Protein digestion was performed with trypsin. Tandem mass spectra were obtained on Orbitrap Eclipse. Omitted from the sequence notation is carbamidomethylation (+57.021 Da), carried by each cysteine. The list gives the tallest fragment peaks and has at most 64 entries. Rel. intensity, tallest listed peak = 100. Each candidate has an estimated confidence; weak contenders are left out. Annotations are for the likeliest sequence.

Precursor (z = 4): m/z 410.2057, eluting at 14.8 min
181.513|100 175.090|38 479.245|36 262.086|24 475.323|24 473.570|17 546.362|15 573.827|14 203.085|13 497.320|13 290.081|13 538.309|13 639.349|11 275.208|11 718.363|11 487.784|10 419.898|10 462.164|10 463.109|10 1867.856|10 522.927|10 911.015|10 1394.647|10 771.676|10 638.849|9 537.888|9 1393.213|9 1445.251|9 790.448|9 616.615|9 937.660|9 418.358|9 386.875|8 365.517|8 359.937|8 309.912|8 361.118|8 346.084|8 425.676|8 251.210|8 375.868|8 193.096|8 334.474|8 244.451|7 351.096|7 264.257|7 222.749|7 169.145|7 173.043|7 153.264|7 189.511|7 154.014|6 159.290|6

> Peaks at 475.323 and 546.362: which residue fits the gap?
The observed gap, 71.039, agrees with the residue mass of alanine (A), 71.037.

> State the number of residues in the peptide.
The peptide is 15 residues long.

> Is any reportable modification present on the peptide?
No, nothing to report.

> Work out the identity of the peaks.
275.208 -> y2 +KK, 475.323 -> y4 +SI, 546.362 -> y5 +A, 487.784 -> y9^2, 538.309 -> y10^2 +T, 573.827 -> y11^2 +A, 718.363 -> y13^2 +CE, 479.245 -> y13^3, 522.927 -> y14^3 +M, 203.085 -> b2 +AM, 175.090 -> a2, 361.118 -> int(CEA), 462.164 -> int(CEAT)

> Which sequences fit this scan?
1. AMCEATGKNEASIKK - 0.99